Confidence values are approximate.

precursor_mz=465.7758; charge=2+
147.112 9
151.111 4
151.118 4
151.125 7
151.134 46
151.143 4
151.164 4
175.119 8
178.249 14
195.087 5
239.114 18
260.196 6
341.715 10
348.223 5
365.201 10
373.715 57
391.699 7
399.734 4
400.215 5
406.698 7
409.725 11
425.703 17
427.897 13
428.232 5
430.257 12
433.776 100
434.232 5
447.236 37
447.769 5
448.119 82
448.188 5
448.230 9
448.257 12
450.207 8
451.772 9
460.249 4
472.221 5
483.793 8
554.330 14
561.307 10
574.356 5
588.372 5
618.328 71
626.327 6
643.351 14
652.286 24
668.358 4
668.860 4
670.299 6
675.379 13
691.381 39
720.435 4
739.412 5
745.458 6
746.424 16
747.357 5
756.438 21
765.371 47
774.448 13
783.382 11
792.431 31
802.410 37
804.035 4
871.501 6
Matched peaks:
y1 147.112
y5 561.307
y6 618.328
y7 746.424
y7++ 373.715
y8++ 430.257
y6-CH4SO 554.330
y7-CH4SO++ 341.715
y7-NH3++ 365.201
b8-CH4SO 720.435
precursor-CH4SO++ 433.776
Candidate: ALKGGPLM(+15.99)K
How sure: 0.99
Could also be: none
Mass error: +0.2 ppm
Cleavages seen: 5 of 8
Protein: A-kinase anchor protein 13 (AKAP13, Q12802)
Organism: Homo sapiens
Observed mass: 929.537 Da
Order taken from the database: G5-M8

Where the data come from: Species sampled: Homo sapiens. Experimental condition: material: CD34-enriched hematopoietic progenitor cells from mobilized blood; clinical group: benign (no hematological malignancy); extract: HLA class I peptides (W6/32 immunoaffinity); method: nano-LC-MS/MS, Orbitrap Fusion Lumos, CID, positive. These are peptides measured without any protease digest. Fragmentation was carried out by CID.